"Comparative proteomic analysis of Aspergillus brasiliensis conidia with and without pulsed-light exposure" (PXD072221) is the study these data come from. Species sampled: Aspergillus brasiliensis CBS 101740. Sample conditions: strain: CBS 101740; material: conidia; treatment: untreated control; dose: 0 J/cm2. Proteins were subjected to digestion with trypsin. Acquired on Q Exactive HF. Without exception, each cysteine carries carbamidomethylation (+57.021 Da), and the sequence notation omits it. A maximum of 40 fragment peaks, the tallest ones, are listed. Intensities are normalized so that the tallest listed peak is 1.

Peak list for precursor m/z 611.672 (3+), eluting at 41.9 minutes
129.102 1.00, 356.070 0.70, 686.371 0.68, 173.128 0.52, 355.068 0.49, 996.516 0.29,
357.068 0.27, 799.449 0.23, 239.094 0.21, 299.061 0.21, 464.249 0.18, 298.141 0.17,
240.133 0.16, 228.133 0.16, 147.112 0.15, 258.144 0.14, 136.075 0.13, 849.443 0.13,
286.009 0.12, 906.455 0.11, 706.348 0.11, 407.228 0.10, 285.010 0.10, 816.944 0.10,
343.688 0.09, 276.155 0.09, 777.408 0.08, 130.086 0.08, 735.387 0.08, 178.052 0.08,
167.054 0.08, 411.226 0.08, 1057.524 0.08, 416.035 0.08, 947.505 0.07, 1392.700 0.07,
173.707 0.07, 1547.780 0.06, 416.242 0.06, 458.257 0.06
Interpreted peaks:
147.112: y1 +K
276.155: y2 +E
686.371: y6
343.688: y6^2
799.449: y7 +L
816.944: y14^2
458.257: b4
777.408: b7 +TFA
906.455: b8 +E
129.102: y1-H2O
130.086: y1-NH3
258.144: y2-H2O
173.128: a2
298.141: int(PAE)
411.226: int(LPAE)
Best candidate: SLKETFAEKLPAEIEK
Reliability: 99%
Modifications: none; Chemical formula: C83H137N19O27; Calculated monoisotopic mass: 1831.9931 Da; Matched intensity: 47%; Cleavages seen: 8 of 15; Protein match: Citrate synthase (ASPBRDRAFT_45597, A0A1L9UC89); Organism: Aspergillus brasiliensis